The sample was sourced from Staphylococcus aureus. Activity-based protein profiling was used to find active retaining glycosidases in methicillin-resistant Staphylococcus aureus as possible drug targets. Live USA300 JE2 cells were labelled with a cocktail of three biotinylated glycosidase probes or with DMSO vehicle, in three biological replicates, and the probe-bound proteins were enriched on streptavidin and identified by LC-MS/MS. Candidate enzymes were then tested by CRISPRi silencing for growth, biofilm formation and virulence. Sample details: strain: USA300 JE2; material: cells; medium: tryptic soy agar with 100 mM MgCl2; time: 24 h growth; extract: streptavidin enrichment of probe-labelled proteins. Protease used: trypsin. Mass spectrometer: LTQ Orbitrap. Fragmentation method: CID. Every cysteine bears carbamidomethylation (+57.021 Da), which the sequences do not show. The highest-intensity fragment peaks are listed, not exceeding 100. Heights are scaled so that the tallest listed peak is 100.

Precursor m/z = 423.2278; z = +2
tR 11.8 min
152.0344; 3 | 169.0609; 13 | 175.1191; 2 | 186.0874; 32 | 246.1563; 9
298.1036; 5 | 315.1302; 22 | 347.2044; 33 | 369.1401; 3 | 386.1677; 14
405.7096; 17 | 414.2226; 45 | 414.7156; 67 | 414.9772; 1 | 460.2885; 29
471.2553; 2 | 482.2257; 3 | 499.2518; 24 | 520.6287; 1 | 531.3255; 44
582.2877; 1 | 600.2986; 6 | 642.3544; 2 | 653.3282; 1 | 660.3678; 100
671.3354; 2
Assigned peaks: 175.12 y1 | 246.16 y2 | 347.20 y3 | 460.29 y4 | 531.33 y5 | 660.37 y6 | 186.09 b2 | 315.13 b3 | 386.17 b4 | 499.25 b5 | 600.30 b6 | 671.34 b7 | 642.35 y6-H2O | 169.06 b2-NH3 | 298.10 b3-NH3 | 369.14 b4-NH3 | 482.23 b5-NH3 | 582.29 b6-H2O | 653.33 b7-H2O | 471.26 a5 | 414.22 p-H2O^2 | 414.72 p-NH3^2
Call: GQEALTAR
P(correct): 99%
Mods: none
Precursor error: +0.9 ppm
Bonds covered: 6 of 7
Observed mass: 844.441 Da
Order not fixed by the main ion series: G1-Q2